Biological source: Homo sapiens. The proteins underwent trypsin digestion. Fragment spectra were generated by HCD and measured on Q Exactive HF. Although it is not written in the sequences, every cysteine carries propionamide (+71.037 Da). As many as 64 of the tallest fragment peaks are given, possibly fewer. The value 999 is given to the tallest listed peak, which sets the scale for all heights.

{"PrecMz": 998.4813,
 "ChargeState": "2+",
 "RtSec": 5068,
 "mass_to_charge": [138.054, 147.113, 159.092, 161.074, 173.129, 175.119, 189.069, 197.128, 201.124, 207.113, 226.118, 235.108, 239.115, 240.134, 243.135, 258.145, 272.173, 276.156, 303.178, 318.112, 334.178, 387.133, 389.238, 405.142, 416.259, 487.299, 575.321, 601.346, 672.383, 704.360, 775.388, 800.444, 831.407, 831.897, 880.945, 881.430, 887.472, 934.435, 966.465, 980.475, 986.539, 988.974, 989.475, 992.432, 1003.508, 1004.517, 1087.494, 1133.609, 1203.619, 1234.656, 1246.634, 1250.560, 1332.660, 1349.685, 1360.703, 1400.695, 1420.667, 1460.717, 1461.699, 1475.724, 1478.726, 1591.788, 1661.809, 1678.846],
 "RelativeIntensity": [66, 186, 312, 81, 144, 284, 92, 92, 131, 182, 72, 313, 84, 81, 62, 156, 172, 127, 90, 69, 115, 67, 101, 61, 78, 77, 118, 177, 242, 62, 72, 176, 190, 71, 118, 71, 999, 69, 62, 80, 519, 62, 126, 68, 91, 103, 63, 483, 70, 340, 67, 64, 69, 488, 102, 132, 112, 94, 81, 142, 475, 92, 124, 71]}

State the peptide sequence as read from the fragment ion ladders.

Precursor record: m/z 998.4813 | charge 2+ | neutral mass 1994.948 Da.

y ions, from the C-terminus, starting at water plus a proton (19.018):
y1 175.119: +156.101 = R
y2 303.178: +128.059 = Q
y3 416.259: +113.081 = L/I
y4 487.299: +71.040 = A
y5 601.346: +114.047 = N
y6 672.383: +71.037 = A
y7 800.444: +128.061 = Q
y8 887.472: +87.028 = S
y9 986.539: +99.067 = V
y10 1133.609: +147.070 = F
y11 1234.656: +101.047 = T
y12 1349.685: +115.029 = D
y13 1478.726: +129.041 = E
y15 1678.846: +200.120 = perhaps L/I + S, or T + V (order unknown)
Difference between MH+ and the last y ion: 317.11 = perhaps M + W (order unknown)

Starting from a proton (1.007), the b series reads from the N-terminus:
b2 189.069: +188.062 = perhaps G + M, or S + T (order unknown)
b3 318.112: +129.043 = E
b4 405.142: +87.030 = S

Between the cleavages of b 405.142 and y 1478.726, by the precursor mass: 113.09 = L/I

Reading, N- to C-terminus: [188.062 Da]ESLEDTFVSQANALQR (unresolved stretches are given as masses). L = Leu or Ile.

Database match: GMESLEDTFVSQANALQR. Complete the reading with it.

188.062: GM, 188.062 by calculation
Peptide mass: 1994.937 Da (calculated).

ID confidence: very high, 99%
Fragment matches:
- 161.074: a2
- 173.129: int SL-CO
- 175.119: y1
- 189.069: b2
- 201.124: int SL
- 243.135: int LE
- 303.178: y2
- 318.112: b3
- 334.178: int FVS
- 387.133: b4-H2O
- 405.142: b4
- 416.259: y3
- 487.299: y4
- 601.346: y5
- 672.383: y6
- 800.444: y7
- 831.407: y15-NH3++
- 887.472: y8
- 986.539: y9
- 989.475: parent-H2O++
- 1133.609: y10
- 1234.656: y11
- 1332.660: y12-NH3
- 1349.685: y12
- 1460.717: y13-H2O
- 1461.699: y13-NH3
- 1478.726: y13
- 1661.809: y15-NH3
- 1678.846: y15